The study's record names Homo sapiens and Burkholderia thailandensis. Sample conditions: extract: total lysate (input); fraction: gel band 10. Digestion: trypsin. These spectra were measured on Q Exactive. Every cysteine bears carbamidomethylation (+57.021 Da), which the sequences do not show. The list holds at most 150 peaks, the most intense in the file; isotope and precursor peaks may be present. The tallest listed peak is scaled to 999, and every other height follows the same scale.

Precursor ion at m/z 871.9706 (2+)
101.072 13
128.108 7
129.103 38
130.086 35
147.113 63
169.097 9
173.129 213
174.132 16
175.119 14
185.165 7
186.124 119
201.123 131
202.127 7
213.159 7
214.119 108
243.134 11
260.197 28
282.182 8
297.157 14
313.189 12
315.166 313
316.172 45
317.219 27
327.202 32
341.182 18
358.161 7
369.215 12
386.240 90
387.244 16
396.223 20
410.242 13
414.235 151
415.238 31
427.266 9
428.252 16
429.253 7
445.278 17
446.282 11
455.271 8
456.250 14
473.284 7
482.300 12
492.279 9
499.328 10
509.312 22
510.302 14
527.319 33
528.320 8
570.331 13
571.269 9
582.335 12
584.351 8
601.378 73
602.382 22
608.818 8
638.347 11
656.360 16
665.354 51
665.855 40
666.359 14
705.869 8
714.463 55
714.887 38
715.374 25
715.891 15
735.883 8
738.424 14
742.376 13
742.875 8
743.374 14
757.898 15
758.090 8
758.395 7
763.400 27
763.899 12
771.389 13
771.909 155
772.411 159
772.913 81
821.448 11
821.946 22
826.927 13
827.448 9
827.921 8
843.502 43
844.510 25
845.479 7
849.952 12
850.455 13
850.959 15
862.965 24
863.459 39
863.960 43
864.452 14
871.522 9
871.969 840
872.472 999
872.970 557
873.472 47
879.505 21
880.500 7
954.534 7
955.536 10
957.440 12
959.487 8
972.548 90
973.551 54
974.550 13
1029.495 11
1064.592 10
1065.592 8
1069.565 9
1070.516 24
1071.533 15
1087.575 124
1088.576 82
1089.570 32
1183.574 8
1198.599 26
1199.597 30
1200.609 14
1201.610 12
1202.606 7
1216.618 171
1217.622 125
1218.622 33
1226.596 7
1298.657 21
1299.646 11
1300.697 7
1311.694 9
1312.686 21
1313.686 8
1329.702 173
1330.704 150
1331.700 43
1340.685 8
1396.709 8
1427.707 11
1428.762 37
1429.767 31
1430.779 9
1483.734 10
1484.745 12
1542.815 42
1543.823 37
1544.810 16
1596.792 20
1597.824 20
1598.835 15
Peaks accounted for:
y1 +K 147.113
y2 +I 260.197
y3 +G 317.219
y4 +Q 445.278
y5 +R 601.378
y6 +I 714.463
y7 +E 843.502
y8 +E 972.548
y9 +D 1087.575
y10 +E 1216.618
y10^2 608.818
y11 +L 1329.702
y11^2 665.354
y12 +V 1428.762
y12^2 714.887
y13 +N 1542.815
y13^2 771.909
y14^2 +V 821.448
b2 +TV 201.123
b3 +N 315.166
b4 +V 414.235
b5 +L 527.319
b6 +E 656.360
b7 +D 771.389
b11 1298.657
b13 +QG 1483.734
b13^2 742.376
y1-H2O 129.103
y1-NH3 130.086
y4-H2O 427.266
y4-NH3 428.252
y5-NH3 584.351
y8-H2O 954.534
y9-H2O 1069.565
y10-H2O 1198.599
y10-NH3 1199.597
y11-H2O 1311.694
y11-NH3 1312.686
y13-NH3^2 763.400
b3-H2O 297.157
b4-H2O 396.223
b5-H2O 509.312
b6-H2O 638.347
a2 173.129
a4 386.240
a5 499.328
parent-H2O^2 862.965
parent-NH3^2 863.459
parent^2 871.969
int(VL-CO) 185.165
int(VN-CO) 186.124
int(VL) 213.159
int(VN) 214.119
int(LE) 243.134
int(VNV) 313.189
int(NVL) 327.202
int(LED) 358.161
int(IRQG) 455.271
imm Q 101.072
a2 M+1 174.132
b2 M+1 202.127
b3 M+1 316.172
a4 M+1 387.244
b4 M+1 415.238
y4-NH3 M+1 429.253
y4 M+1 446.282
b5 M+1 528.320
y5 M+1 602.382
y11^2 M+1 665.855
y11^2 M+2 666.359
b13^2 M+1 742.875
b13^2 M+2 743.374
y13-NH3^2 M+1 763.899
y13^2 M+1 772.411
y13^2 M+2 772.913
y7 M+1 844.510
parent-NH3^2 M+1 863.960
parent^2 M+1 872.472
parent^2 M+2 872.970
parent^2 M+3 873.472
y8 M+1 973.551
y8 M+2 974.550
y9 M+1 1088.576
y9 M+2 1089.570
y10-NH3 M+1 1200.609
y10-NH3 M+2 1201.610
y10-NH3 M+3 1202.606
y10 M+1 1217.622
y10 M+2 1218.622
y11-NH3 M+1 1313.686
y11 M+1 1330.704
y11 M+2 1331.700
y12 M+1 1429.767
y12 M+2 1430.779
b13 M+1 1484.745
y13 M+1 1543.823
Suggested sequence: TVNVLEDEEIRQGIK
Certainty: confident, 99%
Mods: none | Theoretical neutral mass: 1741.9210 Da | Error: +3.2 ppm | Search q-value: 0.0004 | From protein: Glutaredoxin (grxD, A0AAW9D0L8) | Protein positions: 49-63 | Organism: Burkholderia thailandensis | Precursor neutral mass: 1741.927 Da